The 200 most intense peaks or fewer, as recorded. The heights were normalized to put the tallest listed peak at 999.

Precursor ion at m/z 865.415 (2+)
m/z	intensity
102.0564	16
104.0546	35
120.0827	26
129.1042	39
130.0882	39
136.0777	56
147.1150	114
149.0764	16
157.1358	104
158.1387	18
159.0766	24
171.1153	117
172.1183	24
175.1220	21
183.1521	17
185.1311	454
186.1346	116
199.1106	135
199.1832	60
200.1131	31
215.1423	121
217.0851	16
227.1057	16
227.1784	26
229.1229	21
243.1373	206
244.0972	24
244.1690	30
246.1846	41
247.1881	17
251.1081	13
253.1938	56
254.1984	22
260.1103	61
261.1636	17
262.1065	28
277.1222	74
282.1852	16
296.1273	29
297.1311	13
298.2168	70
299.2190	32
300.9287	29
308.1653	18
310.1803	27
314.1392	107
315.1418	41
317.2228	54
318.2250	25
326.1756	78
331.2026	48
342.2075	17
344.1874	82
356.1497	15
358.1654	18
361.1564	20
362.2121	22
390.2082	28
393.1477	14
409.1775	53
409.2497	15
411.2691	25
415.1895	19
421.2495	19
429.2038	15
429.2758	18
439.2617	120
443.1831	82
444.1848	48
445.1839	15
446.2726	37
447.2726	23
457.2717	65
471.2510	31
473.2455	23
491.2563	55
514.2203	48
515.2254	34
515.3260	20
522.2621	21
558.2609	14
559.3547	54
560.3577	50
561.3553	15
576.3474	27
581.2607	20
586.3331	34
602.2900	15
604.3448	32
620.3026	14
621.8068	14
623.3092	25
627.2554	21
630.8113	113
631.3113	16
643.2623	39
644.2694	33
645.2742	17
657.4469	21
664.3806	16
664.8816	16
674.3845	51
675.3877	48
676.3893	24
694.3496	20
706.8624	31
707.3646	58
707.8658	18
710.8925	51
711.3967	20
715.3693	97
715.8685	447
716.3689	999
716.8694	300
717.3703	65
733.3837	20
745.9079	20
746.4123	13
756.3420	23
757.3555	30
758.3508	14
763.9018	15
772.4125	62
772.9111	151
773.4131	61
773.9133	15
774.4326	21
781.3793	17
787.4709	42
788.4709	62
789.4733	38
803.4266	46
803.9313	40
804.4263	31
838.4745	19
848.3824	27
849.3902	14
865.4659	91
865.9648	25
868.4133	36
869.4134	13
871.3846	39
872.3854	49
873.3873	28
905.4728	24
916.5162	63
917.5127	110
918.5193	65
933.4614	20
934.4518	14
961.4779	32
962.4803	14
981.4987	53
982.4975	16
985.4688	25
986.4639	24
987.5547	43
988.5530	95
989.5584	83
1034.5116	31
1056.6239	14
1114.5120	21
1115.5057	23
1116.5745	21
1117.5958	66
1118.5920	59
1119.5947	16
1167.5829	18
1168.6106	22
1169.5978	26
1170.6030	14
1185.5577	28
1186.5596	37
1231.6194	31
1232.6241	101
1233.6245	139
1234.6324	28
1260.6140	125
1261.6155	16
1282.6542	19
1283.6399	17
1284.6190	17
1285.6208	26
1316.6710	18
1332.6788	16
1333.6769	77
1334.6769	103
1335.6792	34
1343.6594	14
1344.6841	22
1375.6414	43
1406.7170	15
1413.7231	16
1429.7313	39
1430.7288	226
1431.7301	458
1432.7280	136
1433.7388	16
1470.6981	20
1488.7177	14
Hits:
1. MQTSDSVLSSIGM(ox)AMR [0.35]
2. MQTSDSVLSSIGMAM(ox)R [0.25]
3. other [0.40]
Neutral mass: 1728.815 Da
Fragment annotation for the first candidate: 104.05: imm. M; 175.12: y1; 260.11: b2; 361.16: b3; 581.26: y5; 694.35: y6; 717.37: y7-CH4SO; 781.38: y7; 868.41: y8; 869.41: y8 isotope; 981.50: y9; 982.50: y9 isotope; 1167.58: y11; 1470.70: y14

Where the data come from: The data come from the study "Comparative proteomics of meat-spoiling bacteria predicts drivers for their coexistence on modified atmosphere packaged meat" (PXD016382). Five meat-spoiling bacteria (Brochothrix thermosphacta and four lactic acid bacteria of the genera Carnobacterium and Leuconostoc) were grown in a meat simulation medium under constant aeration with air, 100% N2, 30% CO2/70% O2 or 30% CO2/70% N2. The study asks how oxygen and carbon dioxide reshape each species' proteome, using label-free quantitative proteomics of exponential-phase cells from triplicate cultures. Sample details: material: bacterial cells; medium: meat simulation medium; time: exponential growth phase. Digestion of the proteins employed trypsin. Spectra were acquired by HCD fragmentation; the instrument was Q Exactive HF-X.